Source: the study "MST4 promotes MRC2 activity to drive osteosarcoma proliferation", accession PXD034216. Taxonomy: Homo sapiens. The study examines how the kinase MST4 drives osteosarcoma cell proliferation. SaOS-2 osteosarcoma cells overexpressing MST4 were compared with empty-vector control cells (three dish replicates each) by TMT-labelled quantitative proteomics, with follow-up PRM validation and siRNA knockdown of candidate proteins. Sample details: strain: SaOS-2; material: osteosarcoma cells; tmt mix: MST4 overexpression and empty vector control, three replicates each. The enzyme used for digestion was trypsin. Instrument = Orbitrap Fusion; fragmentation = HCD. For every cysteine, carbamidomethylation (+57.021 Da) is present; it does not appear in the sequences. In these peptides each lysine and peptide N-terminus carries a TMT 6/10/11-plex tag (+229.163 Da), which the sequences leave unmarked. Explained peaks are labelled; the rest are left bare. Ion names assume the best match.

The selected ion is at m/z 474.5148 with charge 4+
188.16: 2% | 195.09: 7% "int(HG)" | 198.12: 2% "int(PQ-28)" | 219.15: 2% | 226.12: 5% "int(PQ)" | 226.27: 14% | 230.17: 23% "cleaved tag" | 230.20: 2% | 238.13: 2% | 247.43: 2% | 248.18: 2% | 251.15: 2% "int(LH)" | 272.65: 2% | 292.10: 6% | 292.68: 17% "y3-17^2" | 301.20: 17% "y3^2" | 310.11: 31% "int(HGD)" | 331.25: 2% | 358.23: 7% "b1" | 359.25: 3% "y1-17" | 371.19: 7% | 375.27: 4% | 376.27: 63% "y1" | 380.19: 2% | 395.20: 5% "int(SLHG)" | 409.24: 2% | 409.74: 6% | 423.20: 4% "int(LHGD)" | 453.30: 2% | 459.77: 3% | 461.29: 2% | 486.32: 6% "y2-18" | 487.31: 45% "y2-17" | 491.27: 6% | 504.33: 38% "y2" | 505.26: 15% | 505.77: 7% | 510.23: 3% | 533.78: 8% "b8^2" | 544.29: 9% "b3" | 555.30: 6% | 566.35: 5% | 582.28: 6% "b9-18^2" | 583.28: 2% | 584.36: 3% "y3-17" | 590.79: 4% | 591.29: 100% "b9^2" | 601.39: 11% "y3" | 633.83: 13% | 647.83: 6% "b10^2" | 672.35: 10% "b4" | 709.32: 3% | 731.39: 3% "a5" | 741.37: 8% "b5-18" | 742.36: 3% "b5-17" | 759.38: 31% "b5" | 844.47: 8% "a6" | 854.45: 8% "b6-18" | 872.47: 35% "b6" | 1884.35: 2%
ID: QDAQSLHGDIPQK
Confidence in the match: 99%
Calculated mass: 1894.0314 Da; Precursor error: -0.7 ppm; Cleavages seen: 10 of 12; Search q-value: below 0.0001; Protein match: Nucleolar RNA helicase 2 (DDX21, Q9NR30); Taxon: Homo sapiens; Observed mass: 1894.030 Da